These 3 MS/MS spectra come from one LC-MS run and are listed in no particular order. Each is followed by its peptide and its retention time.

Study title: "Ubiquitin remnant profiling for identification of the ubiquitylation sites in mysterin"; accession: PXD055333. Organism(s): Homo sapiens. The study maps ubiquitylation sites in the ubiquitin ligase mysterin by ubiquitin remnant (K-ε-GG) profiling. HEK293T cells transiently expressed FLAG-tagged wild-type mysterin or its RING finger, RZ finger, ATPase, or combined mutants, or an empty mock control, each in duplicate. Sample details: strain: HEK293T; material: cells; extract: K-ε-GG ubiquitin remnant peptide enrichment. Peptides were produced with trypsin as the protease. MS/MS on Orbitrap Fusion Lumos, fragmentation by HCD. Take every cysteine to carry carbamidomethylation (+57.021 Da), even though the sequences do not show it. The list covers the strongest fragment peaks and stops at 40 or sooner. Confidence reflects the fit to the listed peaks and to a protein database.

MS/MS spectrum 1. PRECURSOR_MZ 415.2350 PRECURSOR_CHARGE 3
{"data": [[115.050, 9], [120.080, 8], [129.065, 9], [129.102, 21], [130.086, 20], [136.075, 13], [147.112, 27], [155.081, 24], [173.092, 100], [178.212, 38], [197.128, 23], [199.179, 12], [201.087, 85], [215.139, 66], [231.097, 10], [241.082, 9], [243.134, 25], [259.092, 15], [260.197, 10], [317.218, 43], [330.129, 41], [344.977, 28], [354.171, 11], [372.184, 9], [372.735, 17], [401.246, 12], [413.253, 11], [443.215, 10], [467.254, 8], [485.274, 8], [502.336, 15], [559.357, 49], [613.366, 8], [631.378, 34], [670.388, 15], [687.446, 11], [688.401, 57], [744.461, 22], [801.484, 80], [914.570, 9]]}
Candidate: AEEILEK[GG]GLK
How sure: very strong
Next best: none
Matched peaks:
ion	m/z
y1	147.112
y2	260.197
y3	317.218
y4	559.357
y5	688.401
y6	801.484
y6(2+)	401.246
y7	914.570
b2	201.087
b3	330.129
b4	443.215
y1-18	129.102
y1-17	130.086
y5-18	670.388
a2	173.092
int EI-28	215.139
int EE-28	231.097
int EE-18	241.082
int EI	243.134
int EE	259.092
int K[GG]GL	413.253
int LEK[GG]	485.274
Elution time: 50.2 minutes

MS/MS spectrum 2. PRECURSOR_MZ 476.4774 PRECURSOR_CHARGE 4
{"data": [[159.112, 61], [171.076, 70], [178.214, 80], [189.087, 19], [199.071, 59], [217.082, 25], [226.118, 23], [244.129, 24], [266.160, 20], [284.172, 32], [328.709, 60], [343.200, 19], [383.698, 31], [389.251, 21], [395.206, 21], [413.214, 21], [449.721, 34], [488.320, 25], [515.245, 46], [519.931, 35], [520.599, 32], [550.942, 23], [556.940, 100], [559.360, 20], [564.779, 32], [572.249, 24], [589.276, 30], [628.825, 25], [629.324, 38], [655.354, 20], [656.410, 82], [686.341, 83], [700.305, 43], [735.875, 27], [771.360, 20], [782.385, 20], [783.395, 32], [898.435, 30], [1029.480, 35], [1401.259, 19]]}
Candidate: ESESVDKVMDQK[GG]EHK
How sure: very strong
Next best: none
Matched peaks:
ion	m/z
y2	284.172
y3	413.214
y4	655.354
y6	898.435
y6(2+)	449.721
y7	1029.480
y7(2+)	515.245
y8(2+)	564.779
y9(2+)	628.825
y10(2+)	686.341
y11(2+)	735.875
y12(3+)	519.931
b2	217.082
y2-18	266.160
y3-18	395.206
y5-17(2+)	383.698
b2-18	199.071
a2	189.087
int VDK	343.200
y9(2+) 13C	629.324
Elution time: 40.1 minutes

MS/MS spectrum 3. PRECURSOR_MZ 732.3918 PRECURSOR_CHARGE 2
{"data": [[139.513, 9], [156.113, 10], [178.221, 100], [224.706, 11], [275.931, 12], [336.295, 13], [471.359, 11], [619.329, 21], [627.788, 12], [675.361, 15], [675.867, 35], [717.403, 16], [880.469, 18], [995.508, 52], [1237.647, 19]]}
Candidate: [Acetyl]-ALK[GG]DYALEKEK
How sure: very strong
Next best: none
Matched peaks:
ion	m/z
y6	717.403
y7	880.469
y8	995.508
y9	1237.647
y9(2+)	619.329
y10(2+)	675.867
Elution time: 54.7 minutes